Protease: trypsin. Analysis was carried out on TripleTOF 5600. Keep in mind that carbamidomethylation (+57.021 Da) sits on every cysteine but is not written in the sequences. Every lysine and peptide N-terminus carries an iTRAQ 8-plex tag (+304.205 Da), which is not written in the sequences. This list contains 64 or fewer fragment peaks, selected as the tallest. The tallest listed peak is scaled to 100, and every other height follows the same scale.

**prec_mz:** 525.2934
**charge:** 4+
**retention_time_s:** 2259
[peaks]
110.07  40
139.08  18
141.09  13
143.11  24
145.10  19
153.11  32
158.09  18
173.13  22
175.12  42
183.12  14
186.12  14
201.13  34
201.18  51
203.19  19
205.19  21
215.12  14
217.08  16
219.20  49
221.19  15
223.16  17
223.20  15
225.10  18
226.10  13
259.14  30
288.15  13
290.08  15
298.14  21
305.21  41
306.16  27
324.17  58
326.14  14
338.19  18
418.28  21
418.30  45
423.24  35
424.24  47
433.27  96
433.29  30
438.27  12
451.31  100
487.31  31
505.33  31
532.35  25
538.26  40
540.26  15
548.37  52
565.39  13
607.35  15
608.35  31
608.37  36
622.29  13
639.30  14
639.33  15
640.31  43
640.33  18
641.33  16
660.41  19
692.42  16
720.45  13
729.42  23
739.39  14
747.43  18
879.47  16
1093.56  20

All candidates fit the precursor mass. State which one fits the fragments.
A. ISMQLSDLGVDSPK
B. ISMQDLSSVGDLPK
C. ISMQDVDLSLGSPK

The answer is C.

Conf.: 99%
Peaks accounted for:
whole tag 305.21
b(1) 418.30
y(6)-17^2 438.27
y(1) 451.31
b(2)-18 487.31
b(2) 505.33
y(2) 548.37
a(3) 608.37
y(4) 692.42
b(5) 879.47
b(7) 1093.56